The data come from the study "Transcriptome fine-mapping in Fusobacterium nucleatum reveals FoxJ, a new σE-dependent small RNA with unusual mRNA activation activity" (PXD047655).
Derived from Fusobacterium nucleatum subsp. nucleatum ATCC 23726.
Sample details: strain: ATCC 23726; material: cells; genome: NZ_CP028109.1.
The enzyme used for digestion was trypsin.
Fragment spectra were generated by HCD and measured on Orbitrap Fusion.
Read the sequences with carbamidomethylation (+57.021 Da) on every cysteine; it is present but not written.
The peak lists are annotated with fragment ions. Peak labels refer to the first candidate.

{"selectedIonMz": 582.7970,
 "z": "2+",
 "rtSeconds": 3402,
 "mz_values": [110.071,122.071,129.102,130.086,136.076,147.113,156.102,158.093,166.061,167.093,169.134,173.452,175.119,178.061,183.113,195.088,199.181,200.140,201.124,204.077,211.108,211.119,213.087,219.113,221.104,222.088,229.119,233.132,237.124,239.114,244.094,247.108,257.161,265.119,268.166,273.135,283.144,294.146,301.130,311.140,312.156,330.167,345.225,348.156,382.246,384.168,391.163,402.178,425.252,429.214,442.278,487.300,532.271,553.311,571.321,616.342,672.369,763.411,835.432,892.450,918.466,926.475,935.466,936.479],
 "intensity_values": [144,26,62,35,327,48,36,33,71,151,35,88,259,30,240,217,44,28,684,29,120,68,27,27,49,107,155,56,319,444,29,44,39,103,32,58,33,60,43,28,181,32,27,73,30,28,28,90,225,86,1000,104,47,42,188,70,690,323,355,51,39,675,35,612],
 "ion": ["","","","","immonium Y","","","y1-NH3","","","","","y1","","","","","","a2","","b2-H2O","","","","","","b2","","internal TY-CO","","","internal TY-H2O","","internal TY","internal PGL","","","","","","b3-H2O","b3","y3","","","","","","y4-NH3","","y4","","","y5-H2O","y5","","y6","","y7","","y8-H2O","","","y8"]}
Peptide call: EVTYTEPGLR
Reliability: very high, 99%
Modified residues: none
Mass error: -2.4 ppm
Intensity explained: 58%
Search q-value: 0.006
Protein: Elongation factor P (efp, Q8R5X5)
Location: 132-141
Organism: Fusobacterium nucleatum
Order taken from the database: E1-V2, G8-L9